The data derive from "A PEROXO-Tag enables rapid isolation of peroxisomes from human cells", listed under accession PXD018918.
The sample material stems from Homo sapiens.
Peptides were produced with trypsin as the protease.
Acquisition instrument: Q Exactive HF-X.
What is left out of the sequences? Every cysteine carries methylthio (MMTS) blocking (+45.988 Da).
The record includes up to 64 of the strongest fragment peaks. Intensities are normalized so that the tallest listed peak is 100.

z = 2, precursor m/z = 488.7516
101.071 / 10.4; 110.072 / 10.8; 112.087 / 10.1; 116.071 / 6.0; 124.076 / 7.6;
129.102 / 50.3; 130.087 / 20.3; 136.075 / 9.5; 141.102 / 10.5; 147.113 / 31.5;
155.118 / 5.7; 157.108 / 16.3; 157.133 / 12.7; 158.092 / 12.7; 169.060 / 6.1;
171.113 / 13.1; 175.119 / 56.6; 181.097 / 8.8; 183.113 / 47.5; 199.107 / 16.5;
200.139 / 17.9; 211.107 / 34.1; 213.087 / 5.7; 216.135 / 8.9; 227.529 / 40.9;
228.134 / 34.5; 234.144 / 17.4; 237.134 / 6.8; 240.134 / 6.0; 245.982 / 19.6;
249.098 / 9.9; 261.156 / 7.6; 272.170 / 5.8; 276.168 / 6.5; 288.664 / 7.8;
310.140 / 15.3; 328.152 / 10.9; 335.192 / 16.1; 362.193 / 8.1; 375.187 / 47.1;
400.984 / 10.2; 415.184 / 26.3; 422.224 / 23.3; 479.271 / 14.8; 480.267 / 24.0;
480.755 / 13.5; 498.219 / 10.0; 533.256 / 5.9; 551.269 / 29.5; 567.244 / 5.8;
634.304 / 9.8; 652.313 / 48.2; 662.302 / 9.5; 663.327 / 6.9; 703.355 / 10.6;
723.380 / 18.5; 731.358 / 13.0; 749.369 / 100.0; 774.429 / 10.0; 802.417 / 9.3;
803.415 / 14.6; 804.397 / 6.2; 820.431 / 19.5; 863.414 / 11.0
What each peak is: 749.369 = y7 | 129.102 = y1-H2O | 652.313 = y6 | 375.187 = y7++ | 228.134 = b2 | 211.107 = b2-NH3 | 147.113 = y1 | 551.269 = y5 | 415.184 = internal PTES | 422.224 = y4 | 130.087 = y1-NH3 | 200.139 = a2 | 234.144 = y2 | 199.107 = internal PT | 335.192 = y3 | 310.140 = internal PTE-H2O | 171.113 = internal PT-CO | 731.358 = y7-H2O | 863.414 = y8 | 328.152 = internal PTE | 634.304 = y6-H2O | 216.135 = y2-H2O | 181.097 = internal PT-H2O | 533.256 = y5-H2O
Suggested sequence: INPTESTSK [0.99]
Formula: C40H69N11O17 | Share of listed intensity explained: 53% | Bond coverage: 8 of 8 | Neutral mass: 975.489 Da | Residues whose order the peaks leave open: none